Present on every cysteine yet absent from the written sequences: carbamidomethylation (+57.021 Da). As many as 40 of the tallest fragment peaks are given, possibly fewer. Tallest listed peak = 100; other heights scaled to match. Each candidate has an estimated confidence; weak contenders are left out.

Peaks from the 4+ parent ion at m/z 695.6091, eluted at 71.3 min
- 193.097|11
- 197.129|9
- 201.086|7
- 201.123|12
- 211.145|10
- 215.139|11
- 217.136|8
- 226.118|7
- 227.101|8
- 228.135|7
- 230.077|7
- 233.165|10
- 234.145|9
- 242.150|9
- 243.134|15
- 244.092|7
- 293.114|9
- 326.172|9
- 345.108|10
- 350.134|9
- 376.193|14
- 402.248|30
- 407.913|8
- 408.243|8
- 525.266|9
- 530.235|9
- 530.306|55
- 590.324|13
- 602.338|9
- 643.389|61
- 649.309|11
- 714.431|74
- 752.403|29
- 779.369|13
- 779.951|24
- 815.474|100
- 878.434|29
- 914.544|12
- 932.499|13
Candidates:
1) IPSKM(ox)DFELYLGYEYVTALQNLR	0.90
Formula: C128H195N29O38S; Mass error: +4.8 ppm; Explained intensity: 60%; Bond coverage: 7 of 22; Protein match: Serotransferrin (TF, Q29443); Protein positions: 328-350; Species: Bos taurus; Precursor neutral mass: 2778.407 Da
Matched peaks: 815.474 (y7) | 714.431 (y6) | 643.389 (y5) | 530.306 (y4) | 402.248 (y3) | 243.134 (internal EL) | 914.544 (y8) | 201.123 (internal VT) | 215.139 (internal EL-CO) | 211.145 (b2) | 350.134 (internal GYE) | 242.150 (internal LQ) | 293.114 (internal YE) | 408.243 (y7++) | 228.135 (internal NL)

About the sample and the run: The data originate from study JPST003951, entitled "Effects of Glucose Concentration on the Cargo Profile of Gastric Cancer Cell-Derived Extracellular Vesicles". Taxonomy: Mus musculus. Protease: trypsin. The instrument in this experiment was Q Exactive.